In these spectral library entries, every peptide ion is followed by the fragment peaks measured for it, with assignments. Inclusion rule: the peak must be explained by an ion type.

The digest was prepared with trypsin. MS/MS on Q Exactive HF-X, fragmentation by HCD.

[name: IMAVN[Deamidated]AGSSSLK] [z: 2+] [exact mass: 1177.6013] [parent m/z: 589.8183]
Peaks
104.0547 [1.00] [immonium M]
129.1041 [0.19] [y1-H2O]
130.0882 [0.09] [y1-NH3]
147.1150 [0.24] [y1]
217.1401 [0.74] [a2]
245.1353 [0.44] [b2]
316.1737 [0.25] [b3]
578.3243 [0.12] [y6]
649.3601 [0.18] [y7]
764.3896 [0.35] [y8]
863.4604 [0.19] [y9]
934.4968 [0.55] [y10]
1065.5386 [0.10] [y11]
//
How sure: 0.99

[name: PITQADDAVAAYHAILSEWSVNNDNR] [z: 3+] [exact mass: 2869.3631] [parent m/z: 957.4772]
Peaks
110.0732 [0.20] [immonium H]
136.0780 [0.08] [immonium Y]
175.1215 [0.08] [y1]
183.1519 [1.00] [a2]
211.1472 [0.50] [b2]
230.1169 [0.14] [internal TQ]
289.1659 [0.27] [y2]
312.1960 [0.24] [b3]
440.2582 [0.16] [b4]
511.2935 [0.12] [b5]
626.3230 [0.08] [b6]
632.2815 [0.14] [y5]
677.3335 [0.21] [b13(2+)]
712.8550 [0.39] [b14(2+)]
731.3524 [0.09] [y6]
769.3966 [0.20] [b15(2+)]
818.3867 [0.23] [y7]
825.9382 [0.08] [b16(2+)]
827.9081 [0.08] [y14(2+)]
951.8048 [0.13] [p-NH3(3+)]
1004.4688 [0.23] [y8]
1053.5405 [0.08] [b11]
1065.5322 [0.10] [y19(2+)]
1123.0533 [0.09] [y20(2+)]
1133.5116 [0.10] [y9]
1180.5695 [0.13] [y21(2+)]
1216.0902 [0.25] [y22(2+)]
1220.5436 [0.41] [y10]
1271.6022 [0.09] [y23-NH3(2+)]
1280.1124 [0.09] [y23(2+)]
1330.6312 [0.43] [y24(2+)]
1333.6307 [0.33] [y11]
1446.7200 [0.17] [y12]
1517.7554 [0.15] [y13]
//
How sure: 0.99